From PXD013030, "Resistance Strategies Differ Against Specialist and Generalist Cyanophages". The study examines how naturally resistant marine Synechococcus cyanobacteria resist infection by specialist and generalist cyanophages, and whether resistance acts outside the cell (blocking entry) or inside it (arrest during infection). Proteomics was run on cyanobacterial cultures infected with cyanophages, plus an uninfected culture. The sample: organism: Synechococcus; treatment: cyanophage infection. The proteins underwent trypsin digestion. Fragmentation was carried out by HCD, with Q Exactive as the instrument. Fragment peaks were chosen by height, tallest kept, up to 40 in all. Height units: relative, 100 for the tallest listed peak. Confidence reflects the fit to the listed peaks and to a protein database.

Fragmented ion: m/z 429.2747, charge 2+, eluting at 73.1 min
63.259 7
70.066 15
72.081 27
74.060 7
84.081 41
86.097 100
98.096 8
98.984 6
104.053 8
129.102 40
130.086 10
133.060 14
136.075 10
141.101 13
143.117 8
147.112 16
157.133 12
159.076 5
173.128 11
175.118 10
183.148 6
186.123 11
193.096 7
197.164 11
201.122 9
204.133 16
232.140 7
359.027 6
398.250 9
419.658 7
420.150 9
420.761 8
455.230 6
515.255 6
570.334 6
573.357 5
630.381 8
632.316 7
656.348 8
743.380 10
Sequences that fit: {"K(+57.02)VVDLVK": "speculative, 15%", "(+57.02)-KVVDLVK": "speculative, 15%"}
Marked peaks (top candidate):
86.097 immonium L/I
84.081 immonium K-NH3
129.102 y1-H2O
72.081 immonium V
147.112 y1
130.086 y1-NH3
420.761 parent-NH3++
573.357 y5